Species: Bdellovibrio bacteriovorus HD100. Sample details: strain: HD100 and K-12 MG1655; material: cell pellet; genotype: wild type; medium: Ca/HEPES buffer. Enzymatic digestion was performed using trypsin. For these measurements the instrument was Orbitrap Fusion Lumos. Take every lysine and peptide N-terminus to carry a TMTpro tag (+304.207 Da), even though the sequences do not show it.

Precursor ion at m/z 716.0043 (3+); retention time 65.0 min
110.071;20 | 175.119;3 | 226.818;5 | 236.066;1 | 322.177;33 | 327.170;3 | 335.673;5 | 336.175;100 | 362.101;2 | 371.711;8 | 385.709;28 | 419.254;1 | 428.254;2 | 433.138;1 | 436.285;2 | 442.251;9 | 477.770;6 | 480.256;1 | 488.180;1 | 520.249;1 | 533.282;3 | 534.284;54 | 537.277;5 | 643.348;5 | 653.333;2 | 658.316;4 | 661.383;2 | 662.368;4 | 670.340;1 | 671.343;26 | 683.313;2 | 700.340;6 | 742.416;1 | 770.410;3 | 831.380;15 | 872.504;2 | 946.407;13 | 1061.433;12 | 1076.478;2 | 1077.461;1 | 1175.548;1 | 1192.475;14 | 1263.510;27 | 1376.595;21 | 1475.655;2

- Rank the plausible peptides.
  GGDHVIAMDDMYGGTFR
Estimated probability: 0.99

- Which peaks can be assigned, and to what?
  175.119 y1, 480.256 y4, 537.277 y5, 700.340 y6, 831.380 y7, 946.407 y8, 1061.433 y9, 1192.475 y10, 1263.510 y11, 1376.595 y12, 1475.655 y13, 419.254 b2, 534.284 b3, 671.343 b4, 336.175 b4++, 770.410 b5, 385.709 b5++, 442.251 b6++, 477.770 b7++, 658.316 b10++, 520.249 y5-NH3, 683.313 y6-NH3, 653.333 b4-H2O, 327.170 b4-H2O++, 643.348 a4, 742.416 a5, 362.101 internal MDD, 433.138 internal AMDD, 110.071 Imm-H

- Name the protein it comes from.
  Cystathionine gamma-lyase (metB, Q6MGX4), residues 94 to 110.